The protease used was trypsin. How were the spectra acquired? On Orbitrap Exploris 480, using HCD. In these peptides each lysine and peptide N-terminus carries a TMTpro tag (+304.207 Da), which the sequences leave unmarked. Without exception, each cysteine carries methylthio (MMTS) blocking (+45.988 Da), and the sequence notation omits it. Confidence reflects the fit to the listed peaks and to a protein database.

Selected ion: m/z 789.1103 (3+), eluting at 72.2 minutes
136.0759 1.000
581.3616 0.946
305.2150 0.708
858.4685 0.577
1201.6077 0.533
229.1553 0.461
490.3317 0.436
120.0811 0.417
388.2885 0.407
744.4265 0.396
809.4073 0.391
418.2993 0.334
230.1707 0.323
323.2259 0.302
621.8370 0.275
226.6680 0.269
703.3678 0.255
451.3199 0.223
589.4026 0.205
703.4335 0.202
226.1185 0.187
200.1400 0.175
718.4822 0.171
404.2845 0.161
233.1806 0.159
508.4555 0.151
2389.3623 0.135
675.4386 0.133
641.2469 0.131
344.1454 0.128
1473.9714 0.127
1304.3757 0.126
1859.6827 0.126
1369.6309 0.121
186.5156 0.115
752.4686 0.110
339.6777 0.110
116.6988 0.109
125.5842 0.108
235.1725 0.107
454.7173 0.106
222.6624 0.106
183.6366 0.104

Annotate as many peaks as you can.
y2 = 229.1553, y4 = 718.4822, b1 = 418.2993, b2 = 581.3616, b3 = 744.4265, b4 = 858.4685, b7 = 1201.6077, int(LDD) = 344.1454, int(VGK) = 589.4026, int(YVGK) = 752.4686, immonium Y = 136.0759, intact tag = 305.2150

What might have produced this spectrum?
LYYNLDDIAYVGKPL
ID confidence: confident, 99%

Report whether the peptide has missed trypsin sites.
Count: 0.

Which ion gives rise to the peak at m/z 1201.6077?
Identity of m/z 1201.6077: b7 - the first 7 residues (LYYNLDD), charge 1+.

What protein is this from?
Lipoamide acyltransferase component of branched-chain alpha-keto acid dehydrogenase complex, mitochondrial (DBT, P11182), residues 121 to 135.

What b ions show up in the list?
b1, b2, b3, b4 and b7.